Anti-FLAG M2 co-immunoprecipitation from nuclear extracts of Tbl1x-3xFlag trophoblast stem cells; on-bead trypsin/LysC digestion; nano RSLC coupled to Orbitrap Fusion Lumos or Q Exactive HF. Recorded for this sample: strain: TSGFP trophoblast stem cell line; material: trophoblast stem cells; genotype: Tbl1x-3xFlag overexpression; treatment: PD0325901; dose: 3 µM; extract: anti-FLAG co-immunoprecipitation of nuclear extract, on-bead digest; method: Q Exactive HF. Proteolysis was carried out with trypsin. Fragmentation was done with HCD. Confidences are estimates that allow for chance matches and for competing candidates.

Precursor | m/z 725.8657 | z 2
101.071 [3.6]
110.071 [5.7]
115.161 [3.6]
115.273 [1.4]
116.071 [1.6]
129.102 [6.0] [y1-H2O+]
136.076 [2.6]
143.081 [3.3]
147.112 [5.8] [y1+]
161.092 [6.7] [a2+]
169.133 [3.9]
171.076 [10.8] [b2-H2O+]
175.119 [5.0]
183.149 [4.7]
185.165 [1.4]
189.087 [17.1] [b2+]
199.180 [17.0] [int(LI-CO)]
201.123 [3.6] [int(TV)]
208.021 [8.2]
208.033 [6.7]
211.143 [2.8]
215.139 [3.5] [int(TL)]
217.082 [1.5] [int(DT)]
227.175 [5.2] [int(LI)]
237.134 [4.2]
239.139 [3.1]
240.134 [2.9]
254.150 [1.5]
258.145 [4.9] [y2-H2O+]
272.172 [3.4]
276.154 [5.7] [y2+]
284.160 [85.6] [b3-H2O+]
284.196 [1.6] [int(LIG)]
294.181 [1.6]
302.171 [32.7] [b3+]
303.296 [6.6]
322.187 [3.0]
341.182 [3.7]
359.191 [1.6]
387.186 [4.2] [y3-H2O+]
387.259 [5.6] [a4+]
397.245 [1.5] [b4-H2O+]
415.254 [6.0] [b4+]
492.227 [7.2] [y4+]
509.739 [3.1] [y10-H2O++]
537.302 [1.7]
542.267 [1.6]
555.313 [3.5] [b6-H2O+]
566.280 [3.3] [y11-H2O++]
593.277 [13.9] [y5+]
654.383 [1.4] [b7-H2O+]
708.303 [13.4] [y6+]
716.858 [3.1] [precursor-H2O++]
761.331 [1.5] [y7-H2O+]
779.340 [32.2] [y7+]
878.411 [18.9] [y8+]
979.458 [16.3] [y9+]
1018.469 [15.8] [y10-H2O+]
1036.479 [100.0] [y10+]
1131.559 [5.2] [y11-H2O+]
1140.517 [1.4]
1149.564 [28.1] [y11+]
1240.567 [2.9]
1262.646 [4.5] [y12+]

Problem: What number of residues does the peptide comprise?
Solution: 14 residues in total.

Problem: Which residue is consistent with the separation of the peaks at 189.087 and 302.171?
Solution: Observed difference: 113.084. Matching residue: leucine or isoleucine (L/I). Residue mass: 113.084.

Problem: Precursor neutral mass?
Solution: Subtract 1.00728 from the m/z and multiply the result by 2: 1449.717 Da.

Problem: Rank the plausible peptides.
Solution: STLIGTVADTSEEK
How sure: 99%

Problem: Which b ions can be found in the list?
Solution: b2, b3 and b4.